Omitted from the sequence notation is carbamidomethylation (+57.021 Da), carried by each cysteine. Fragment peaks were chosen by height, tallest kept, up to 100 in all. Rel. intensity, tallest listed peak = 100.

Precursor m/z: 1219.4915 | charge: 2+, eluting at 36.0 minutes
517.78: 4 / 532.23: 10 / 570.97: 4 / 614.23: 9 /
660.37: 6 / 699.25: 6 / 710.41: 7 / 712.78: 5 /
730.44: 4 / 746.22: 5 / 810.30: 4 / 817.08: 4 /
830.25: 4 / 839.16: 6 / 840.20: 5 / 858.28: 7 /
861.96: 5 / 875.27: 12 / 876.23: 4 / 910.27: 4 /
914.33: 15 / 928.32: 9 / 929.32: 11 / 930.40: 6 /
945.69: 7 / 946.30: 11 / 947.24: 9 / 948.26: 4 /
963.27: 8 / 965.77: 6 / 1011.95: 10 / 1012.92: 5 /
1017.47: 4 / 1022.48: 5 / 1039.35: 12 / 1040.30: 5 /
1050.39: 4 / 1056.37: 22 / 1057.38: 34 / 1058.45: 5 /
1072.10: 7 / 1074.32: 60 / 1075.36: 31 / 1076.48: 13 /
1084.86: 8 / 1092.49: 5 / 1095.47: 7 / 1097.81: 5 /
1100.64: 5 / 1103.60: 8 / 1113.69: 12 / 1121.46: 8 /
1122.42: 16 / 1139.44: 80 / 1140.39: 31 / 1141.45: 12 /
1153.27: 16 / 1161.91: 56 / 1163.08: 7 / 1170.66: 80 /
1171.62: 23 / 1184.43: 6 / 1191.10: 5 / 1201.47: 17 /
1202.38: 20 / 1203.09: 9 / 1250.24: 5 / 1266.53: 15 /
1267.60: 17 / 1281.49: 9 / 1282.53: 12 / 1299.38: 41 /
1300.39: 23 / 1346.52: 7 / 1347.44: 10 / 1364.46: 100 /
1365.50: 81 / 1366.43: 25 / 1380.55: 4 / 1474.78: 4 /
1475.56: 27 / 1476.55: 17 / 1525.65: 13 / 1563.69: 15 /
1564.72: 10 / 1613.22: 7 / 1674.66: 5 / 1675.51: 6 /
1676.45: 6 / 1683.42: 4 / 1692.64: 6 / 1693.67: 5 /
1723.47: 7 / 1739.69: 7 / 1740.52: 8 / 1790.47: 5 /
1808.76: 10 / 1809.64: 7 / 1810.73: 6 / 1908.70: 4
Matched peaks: 532.23 is y5, 699.25 is y6 +S(+79.97), 914.33 is y8 +SQ, 1139.44 is y10 +PQ, 1267.60 is y11 +Q, 1364.46 is y12 +P, 1563.69 is y14 +AQ, 1692.64 is y15 +E, 1908.70 is y17 +TD, 1011.95 is y18(2+) +N, 1161.91 is y22(2+), 746.22 is b8, 875.27 is b9 +E, 946.30 is b10 +A, 1074.32 is b11 +Q, 1299.38 is b13 +PQ, 1739.69 is b17, 810.30 is y7-NH3, 1121.46 is y10-H2O, 1122.42 is y10-NH3, 1266.53 is y12-H3PO4, 1346.52 is y12-H2O, 1347.44 is y12-NH3, 1475.56 is y13-NH3, 1674.66 is y15-H2O, 614.23 is b7-NH3, 858.28 is b9-NH3, 928.32 is b10-H2O, 929.32 is b10-NH3, 1056.37 is b11-H2O, 1057.38 is b11-NH3, 1281.49 is b13-H2O, 1282.53 is b13-NH3, 1808.76 is b18-H3PO4, 1153.27 is b12-H2O or y22-H2O(2+), 1170.66 is parent-H3PO4(2+), 876.23 is b9 M+1, 930.40 is b10-NH3 M+1, 1058.45 is b11-NH3 M+1, 1075.36 is b11 M+1, 1140.39 is y10 M+1, 1300.39 is b13 M+1, 1365.50 is y12 M+1, 1476.55 is y13-NH3 M+1, 1564.72 is y14 M+1, 1675.51 is y15-H2O M+1, 1693.67 is y15 M+1, 1740.52 is b17 M+1, 1809.64 is b18-H3PO4 M+1
Peptide candidates:
1. DGGGENTDEAQPQPQSQS(+79.97)PSSNK (75%)
2. DGGGENTDEAQPQPQSQSPS(+79.97)SNK (10%)
3. DGGGENTDEAQPQPQSQSPSS(+79.97)NK (10%)
From protein: Serine/threonine-protein phosphatase 2A 56 kDa regulatory subunit (Ppp2r5d, Q7TNL5) | Residues: 28-50 | Organism: Mus musculus | Measured neutral mass: 2436.968 Da

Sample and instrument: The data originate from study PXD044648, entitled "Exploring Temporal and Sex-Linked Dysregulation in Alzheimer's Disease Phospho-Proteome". The material is from Mus musculus. Global hippocampal phosphoproteome profiling of the 5XFAD familial Alzheimer's disease mouse model versus wild-type mice across three ages (three, six and nine months) with equal numbers of males and females. These runs belong to the nine-month time point. Sample details: material: hippocampus; time: 9 months of age; extract: TiO2-enriched phosphopeptides. Enzymatic digestion was performed using trypsin. Fragmentation was carried out by CID, with LTQ Orbitrap Elite as the instrument. The fragment scans are low resolution (about ±0.5 m/z).